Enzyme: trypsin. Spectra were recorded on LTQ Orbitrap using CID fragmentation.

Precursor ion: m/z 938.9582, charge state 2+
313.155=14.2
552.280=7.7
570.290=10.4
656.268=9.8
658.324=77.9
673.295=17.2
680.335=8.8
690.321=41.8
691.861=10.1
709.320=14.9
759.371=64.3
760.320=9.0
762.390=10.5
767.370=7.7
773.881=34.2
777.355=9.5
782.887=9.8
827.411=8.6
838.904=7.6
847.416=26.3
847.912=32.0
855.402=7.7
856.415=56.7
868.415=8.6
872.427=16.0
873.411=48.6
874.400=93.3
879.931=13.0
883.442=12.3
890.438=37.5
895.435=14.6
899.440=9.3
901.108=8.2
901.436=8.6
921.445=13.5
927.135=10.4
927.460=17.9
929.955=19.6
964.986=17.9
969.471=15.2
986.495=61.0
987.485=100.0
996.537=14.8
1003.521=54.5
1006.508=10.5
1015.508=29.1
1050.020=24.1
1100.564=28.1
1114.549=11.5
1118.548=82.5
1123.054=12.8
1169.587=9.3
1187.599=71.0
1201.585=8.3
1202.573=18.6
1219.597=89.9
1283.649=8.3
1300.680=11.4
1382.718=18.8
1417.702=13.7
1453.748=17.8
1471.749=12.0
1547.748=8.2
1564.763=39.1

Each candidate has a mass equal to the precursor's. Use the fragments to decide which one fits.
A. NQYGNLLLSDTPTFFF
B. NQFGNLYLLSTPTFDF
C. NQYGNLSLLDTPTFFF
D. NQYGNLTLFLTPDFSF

C, sequence NQYGNLSLLDTPTFFF.

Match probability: 0.99
Annotation: y2 = 313.155; y5 = 658.324; b6-NH3 = 673.295; b6 = 690.321; y6 = 759.371; b7-NH3 = 760.320; b7 = 777.355; b8-H2O = 872.427; b8-NH3 = 873.411; y7 = 874.400; b8 = 890.438; prec-H2O++ = 929.955; y8-H2O = 969.471; b9-NH3 = 986.495; y8 = 987.485; b9 = 1003.521; y9 = 1100.564; b10 = 1118.548; y10-H2O = 1169.587; y10 = 1187.599; b11-H2O = 1201.585; b11-NH3 = 1202.573; b11 = 1219.597; y11 = 1300.680; b13 = 1417.702; y13-H2O = 1453.748; y13 = 1471.749; b14-NH3 = 1547.748; b14 = 1564.763